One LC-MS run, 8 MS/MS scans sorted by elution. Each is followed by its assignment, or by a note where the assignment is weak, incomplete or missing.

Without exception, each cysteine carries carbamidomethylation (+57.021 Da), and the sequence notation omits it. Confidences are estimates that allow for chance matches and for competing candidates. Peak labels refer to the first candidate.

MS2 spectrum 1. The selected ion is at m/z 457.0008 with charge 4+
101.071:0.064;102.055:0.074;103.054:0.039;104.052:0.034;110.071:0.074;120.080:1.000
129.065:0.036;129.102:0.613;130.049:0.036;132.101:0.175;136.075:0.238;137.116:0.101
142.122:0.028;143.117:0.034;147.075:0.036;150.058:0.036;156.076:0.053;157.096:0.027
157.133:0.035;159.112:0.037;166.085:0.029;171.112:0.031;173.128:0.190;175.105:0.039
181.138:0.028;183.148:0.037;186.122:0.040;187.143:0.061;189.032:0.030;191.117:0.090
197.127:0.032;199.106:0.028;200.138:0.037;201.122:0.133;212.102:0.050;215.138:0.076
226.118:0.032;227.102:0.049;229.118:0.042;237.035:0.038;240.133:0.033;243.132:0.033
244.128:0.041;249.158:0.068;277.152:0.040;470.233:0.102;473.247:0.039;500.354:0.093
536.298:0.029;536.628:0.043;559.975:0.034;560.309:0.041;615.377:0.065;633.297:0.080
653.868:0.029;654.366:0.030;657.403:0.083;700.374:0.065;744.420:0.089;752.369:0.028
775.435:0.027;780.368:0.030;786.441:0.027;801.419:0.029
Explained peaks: 120.080 -> immonium F | 136.075 -> immonium Y | 132.101 -> y1 | 500.354 -> y4 | 191.117 -> a2 | 744.420 -> y6 | 102.055 -> immonium E | 615.377 -> y5 | 536.628 -> y14+++ M+1 | 560.309 -> y15+++ M+1 | 559.975 -> y15+++ | 654.366 -> y11++ M+1 | 536.298 -> y14+++ | 653.868 -> y11++ | 775.435 -> y13++
Candidate peptides:
- FAGDKGYLTKEDLRVL - 99%
Modified residues: none; Matched intensity: 41%; Source protein: Protein S100-A10 (S100A10, P60903); Location: 19-34; Precursor neutral mass: 1823.974 Da

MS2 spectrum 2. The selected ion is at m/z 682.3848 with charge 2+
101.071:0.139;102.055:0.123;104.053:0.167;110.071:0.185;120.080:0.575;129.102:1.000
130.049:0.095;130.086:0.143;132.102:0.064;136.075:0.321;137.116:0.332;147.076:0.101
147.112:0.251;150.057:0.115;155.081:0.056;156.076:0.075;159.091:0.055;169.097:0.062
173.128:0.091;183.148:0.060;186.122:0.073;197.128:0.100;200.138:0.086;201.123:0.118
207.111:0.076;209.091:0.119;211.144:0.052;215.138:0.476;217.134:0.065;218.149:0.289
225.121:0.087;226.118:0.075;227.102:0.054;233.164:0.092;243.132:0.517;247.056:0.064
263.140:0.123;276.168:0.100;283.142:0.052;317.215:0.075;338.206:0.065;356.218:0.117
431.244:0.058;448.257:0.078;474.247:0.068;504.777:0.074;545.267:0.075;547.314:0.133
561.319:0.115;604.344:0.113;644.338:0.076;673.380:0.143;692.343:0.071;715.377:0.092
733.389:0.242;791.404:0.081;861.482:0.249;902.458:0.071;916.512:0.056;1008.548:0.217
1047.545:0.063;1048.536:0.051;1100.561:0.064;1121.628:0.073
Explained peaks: 129.102 -> y1-H2O | 120.080 -> immonium F | 243.132 -> b2 | 215.138 -> a2 | 218.149 -> y2 | 147.112 -> y1 | 861.482 -> y8 | 733.389 -> y7 | 1008.548 -> y9 | 104.053 -> immonium M | 673.380 -> parent-H2O++ | 130.086 -> y1-NH3 | 102.055 -> a1 | 201.123 -> y2-NH3 | 356.218 -> b3 | 561.319 -> y10++ | 604.344 -> y6 | 276.168 -> FK internal | 715.377 -> y7-H2O | 225.121 -> b2-H2O | 200.138 -> y2-H2O | 448.257 -> y4 | 317.215 -> y3 | 504.777 -> y9++ | 1121.628 -> y10 | 338.206 -> b3-H2O | 1047.545 -> b9 | 431.244 -> y8++ | 916.512 -> b8
Candidate peptides:
- ELLFKEGVMVAK - 99%
Modified residues: none; Matched intensity: 63%; Precursor neutral mass: 1362.755 Da

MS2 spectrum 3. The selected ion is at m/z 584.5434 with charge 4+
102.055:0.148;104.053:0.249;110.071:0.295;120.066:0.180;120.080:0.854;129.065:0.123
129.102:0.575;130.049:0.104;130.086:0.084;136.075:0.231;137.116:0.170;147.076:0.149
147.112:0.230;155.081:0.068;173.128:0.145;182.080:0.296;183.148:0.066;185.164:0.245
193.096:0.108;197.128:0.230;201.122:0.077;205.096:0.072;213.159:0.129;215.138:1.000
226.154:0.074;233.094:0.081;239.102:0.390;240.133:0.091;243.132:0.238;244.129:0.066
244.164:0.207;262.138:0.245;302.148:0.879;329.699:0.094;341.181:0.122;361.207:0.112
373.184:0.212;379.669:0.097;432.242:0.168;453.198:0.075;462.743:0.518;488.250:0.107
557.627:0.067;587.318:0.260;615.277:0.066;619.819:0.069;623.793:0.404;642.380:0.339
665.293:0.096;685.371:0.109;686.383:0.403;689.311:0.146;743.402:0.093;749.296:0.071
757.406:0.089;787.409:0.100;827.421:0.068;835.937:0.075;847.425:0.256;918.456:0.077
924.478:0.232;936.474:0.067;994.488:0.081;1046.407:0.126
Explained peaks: 302.148 -> FPG internal | 120.080 -> immonium F | 129.102 -> y1-H2O | 642.380 -> y6 | 104.053 -> immonium M | 262.138 -> y2 | 147.112 -> y1 | 432.242 -> y4 | 102.055 -> immonium E | 341.181 -> KDP internal | 361.207 -> y3 | 685.371 -> y12++ | 787.409 -> y14++ | 665.293 -> b5 | 757.406 -> y7 | 130.086 -> y1-NH3 | 233.094 -> a2 | 835.937 -> y15++ | 619.819 -> y11-H2O++ | 827.421 -> y15-NH3++ | 557.627 -> y15+++ | 244.129 -> y2-H2O
Candidate peptides:
- MEKEFPGFLENQKDPLAVDK - 90%
Modified residues: none; Matched intensity: 37%; Source protein: Protein S100-A10 (S100A10, P60903); Location: 35-54; Precursor neutral mass: 2334.144 Da

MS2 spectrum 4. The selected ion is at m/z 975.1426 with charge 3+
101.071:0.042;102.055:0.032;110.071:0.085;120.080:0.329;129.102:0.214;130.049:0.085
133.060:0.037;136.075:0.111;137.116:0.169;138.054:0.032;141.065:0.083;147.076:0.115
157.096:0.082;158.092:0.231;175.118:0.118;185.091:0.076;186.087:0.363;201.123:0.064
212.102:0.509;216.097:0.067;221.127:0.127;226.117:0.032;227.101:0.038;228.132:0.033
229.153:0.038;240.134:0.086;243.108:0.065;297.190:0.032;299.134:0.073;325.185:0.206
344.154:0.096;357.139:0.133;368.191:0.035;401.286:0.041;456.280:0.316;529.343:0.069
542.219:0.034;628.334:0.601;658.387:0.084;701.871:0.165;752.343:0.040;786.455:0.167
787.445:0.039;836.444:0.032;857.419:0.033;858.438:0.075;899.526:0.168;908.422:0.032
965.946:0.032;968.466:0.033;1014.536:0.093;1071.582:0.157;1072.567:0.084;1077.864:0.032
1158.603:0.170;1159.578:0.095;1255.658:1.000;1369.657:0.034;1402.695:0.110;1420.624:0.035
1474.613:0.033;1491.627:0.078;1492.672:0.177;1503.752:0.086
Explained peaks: 1255.658 -> y11 | 628.334 -> y11++ | 186.087 -> b2 | 120.080 -> immonium F | 158.092 -> a2 | 129.102 -> GV-CO internal | 1158.603 -> y10 | 899.526 -> y7 | 701.871 -> y12++ | 1071.582 -> y9 | 357.139 -> PSGD internal | 175.118 -> y1 | 344.154 -> b4 | 658.387 -> y5 | 157.096 -> GV internal | 185.091 -> PS internal | 529.343 -> y4 | 216.097 -> TN internal | 243.108 -> b3 | 201.123 -> VT internal | 101.071 -> immonium Q | 401.286 -> y3 | 752.343 -> b15-NH3++ | 542.219 -> b6-NH3 | 102.055 -> immonium E
Candidate peptides:
- NAGTNTDGFKEQGVTFPSGDIQEQLIR via the M+1 peak - 50%
- NAGTN[+0.9840]TDGFKEQGVTFPSGDIQEQLIR - 20%
- NAGTNTDGFKEQ[+0.9840]GVTFPSGDIQEQLIR - 15%
Source protein: Fatty acid synthase (FASN, P49327); Location: 248-274; Precursor neutral mass: 2922.406 Da (M+1 peak)

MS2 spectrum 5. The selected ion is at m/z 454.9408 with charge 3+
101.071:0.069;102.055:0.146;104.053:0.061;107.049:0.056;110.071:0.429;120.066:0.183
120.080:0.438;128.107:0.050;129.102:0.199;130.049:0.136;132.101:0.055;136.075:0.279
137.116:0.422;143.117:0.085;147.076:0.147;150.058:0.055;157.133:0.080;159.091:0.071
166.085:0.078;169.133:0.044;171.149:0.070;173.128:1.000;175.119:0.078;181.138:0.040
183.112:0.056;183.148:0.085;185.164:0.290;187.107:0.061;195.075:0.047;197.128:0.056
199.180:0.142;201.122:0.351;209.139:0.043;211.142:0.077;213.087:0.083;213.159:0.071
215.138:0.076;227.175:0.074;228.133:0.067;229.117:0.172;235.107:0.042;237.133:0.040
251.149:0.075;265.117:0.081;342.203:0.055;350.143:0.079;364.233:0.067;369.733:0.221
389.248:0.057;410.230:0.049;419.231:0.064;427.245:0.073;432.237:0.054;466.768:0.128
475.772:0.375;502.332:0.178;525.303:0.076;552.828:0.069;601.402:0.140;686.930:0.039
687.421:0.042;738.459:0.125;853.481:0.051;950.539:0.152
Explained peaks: 173.128 -> a2 | 110.071 -> immonium H | 475.772 -> y8++ | 201.122 -> b2 | 185.164 -> LV-CO internal | 369.733 -> y6++ | 502.332 -> y4 | 950.539 -> y8 | 199.180 -> LL-CO internal | 601.402 -> y5 | 466.768 -> y8-H2O++ | 738.459 -> y6 | 213.087 -> PD internal | 350.143 -> PDH internal | 525.303 -> y9++ | 215.138 -> IT internal | 227.175 -> LL internal | 427.245 -> y7++ | 213.159 -> LV internal | 389.248 -> y3 | 197.128 -> VP internal | 183.112 -> b2-H2O | 132.101 -> y1 | 853.481 -> y7 | 169.133 -> VP-CO internal | 209.139 -> HV-CO internal | 237.133 -> HV internal
Candidate peptides:
- SLLVPDHVITRL - 99%
Modified residues: none; Matched intensity: 53%; Source protein: Adenylate kinase 4, mitochondrial (AK4, P27144); Location: 61-72; Precursor neutral mass: 1361.801 Da

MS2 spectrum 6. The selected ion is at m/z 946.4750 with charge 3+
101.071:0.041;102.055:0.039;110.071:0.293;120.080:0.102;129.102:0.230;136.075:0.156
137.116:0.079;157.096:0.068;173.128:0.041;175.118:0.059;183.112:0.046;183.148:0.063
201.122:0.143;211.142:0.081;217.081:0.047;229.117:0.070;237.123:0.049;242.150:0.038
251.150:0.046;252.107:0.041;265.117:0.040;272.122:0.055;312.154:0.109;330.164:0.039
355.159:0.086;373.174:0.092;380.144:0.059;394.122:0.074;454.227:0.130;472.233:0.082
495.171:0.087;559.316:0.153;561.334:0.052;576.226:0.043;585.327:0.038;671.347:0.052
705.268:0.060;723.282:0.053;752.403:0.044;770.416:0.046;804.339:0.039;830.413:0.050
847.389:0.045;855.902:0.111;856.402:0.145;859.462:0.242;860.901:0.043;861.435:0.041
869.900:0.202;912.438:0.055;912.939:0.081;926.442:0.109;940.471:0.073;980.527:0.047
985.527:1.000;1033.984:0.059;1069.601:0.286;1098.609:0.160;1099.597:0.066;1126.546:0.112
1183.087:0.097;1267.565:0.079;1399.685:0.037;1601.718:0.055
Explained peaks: 985.527 -> y9 | 110.071 -> immonium H | 129.102 -> a2 | 869.900 -> b16++ | 1098.609 -> y10 | 559.316 -> y5 | 201.122 -> TV internal | 454.227 -> b5-H2O | 1126.546 -> y20++ | 312.154 -> LTD-H2O internal | 926.442 -> b17++ | 1183.087 -> y21++ | 355.159 -> b4-H2O | 472.233 -> b5 | 211.142 -> LP internal | 157.096 -> b2 | 183.148 -> LP-CO internal | 175.118 -> y1 | 1033.984 -> y18++ | 272.122 -> b3 | 217.081 -> DT internal | 183.112 -> TV-H2O internal | 251.150 -> HL internal | 860.901 -> b16-H2O++ | 861.435 -> y15++ | 173.128 -> TV-CO internal | 252.107 -> NH internal | 102.055 -> immonium E | 330.164 -> LTD internal
Candidate peptides:
- GVDTVLGKSEEWADNHLPLTDAELAR via the M+1 peak - 90%
Modified residues: none; Matched intensity: 58%; Source protein: Perilipin-3 (PLIN3, O60664); Location: 188-213; Precursor neutral mass: 2836.403 Da (M+1 peak)

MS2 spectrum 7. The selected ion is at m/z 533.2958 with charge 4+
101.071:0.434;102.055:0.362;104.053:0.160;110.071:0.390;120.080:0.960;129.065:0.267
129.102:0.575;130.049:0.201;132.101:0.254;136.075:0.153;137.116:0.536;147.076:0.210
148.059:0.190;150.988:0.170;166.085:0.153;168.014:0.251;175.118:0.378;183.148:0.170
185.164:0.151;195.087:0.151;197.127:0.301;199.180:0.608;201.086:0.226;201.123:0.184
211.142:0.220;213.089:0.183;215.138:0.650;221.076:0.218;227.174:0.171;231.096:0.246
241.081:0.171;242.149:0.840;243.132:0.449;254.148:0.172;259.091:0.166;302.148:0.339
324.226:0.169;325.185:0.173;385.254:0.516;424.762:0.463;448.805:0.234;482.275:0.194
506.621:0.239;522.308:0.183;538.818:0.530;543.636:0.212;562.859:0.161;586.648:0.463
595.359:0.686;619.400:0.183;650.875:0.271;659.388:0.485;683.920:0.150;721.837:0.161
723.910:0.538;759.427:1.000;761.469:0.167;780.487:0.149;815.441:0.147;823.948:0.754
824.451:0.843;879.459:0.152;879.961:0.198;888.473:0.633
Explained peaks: 759.427 -> y13++ | 824.451 -> y14++ M+1 | 242.149 -> b3 | 823.948 -> y14++ | 595.359 -> y10++ | 215.138 -> LE-CO internal | 888.473 -> y15++ | 199.180 -> LL-CO internal | 723.910 -> y12++ | 538.818 -> y9++ | 385.254 -> y3 | 659.388 -> y11++ | 424.762 -> y7++ | 243.132 -> LE internal | 101.071 -> a2 | 110.071 -> immonium H | 175.118 -> y1 | 102.055 -> immonium E | 650.875 -> y11-NH3++ | 129.065 -> b2 | 231.096 -> EE-CO internal | 506.621 -> y13+++ | 201.086 -> EA internal | 211.142 -> PI internal | 879.961 -> y15-NH3++ | 482.275 -> y8++ | 522.308 -> y4 | 227.174 -> LL internal | 241.081 -> EE-H2O internal | 183.148 -> PI-CO internal | 259.091 -> EE internal | 879.459 -> y15-H2O++ | 815.441 -> y14-NH3++
Candidate peptides:
- GALLEEAEQLLDRGIHPIR - 99%
Modified residues: none; Matched intensity: 64%; Source protein: T-complex protein 1 subunit epsilon (CCT5, P48643); Location: 114-132; Precursor neutral mass: 2129.154 Da

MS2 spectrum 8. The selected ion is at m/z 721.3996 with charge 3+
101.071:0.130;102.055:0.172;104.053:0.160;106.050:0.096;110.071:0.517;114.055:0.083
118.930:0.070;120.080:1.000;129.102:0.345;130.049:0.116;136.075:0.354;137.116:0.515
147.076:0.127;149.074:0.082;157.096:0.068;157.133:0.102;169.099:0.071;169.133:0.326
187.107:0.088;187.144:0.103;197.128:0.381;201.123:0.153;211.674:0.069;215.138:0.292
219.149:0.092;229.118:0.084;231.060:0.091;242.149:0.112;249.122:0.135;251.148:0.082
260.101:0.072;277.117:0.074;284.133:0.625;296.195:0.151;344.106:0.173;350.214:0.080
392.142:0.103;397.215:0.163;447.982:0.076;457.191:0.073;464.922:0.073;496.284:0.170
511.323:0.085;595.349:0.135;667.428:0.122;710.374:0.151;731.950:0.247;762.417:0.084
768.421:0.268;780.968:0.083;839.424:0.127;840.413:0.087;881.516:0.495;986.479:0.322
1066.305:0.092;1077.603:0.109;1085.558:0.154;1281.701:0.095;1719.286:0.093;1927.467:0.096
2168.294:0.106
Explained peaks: 120.080 -> immonium F | 284.133 -> y2 | 110.071 -> immonium H | 881.516 -> b9 | 197.128 -> PV internal | 129.102 -> GV-CO internal | 169.133 -> PV-CO internal | 986.479 -> y8 | 768.421 -> b8 | 102.055 -> immonium E | 496.284 -> y4 | 397.215 -> y3 | 1085.558 -> y9 | 201.123 -> VE-CO internal | 710.374 -> y6 | 296.195 -> PVV internal | 595.349 -> y5 | 249.122 -> FE-CO internal | 101.071 -> immonium Q | 147.076 -> y1 | 839.424 -> y7 | 130.049 -> y1-NH3 | 242.149 -> b3 | 392.142 -> FED internal | 157.133 -> a2 | 1281.701 -> y11 | 511.323 -> b6 | 229.118 -> VE internal | 251.148 -> LH internal | 350.214 -> VLH internal | 277.117 -> FE internal | 157.096 -> GV internal
Candidate peptides:
- ALGLGVEQLPVVFEDVVLHQ - 99%
Modified residues: none; Matched intensity: 65%; Source protein: Fatty acid synthase (FASN, P49327); Location: 902-921; Precursor neutral mass: 2161.177 Da

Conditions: The material is from Homo sapiens. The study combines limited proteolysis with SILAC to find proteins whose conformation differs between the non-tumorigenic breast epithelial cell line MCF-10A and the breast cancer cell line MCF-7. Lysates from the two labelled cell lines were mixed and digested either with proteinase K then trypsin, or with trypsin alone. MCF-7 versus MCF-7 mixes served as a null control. Conditions of this sample: material: cell lysate; method: SILAC, Q Exactive; silac pair: MCF-10A vs MCF-7. Fragmented by HCD.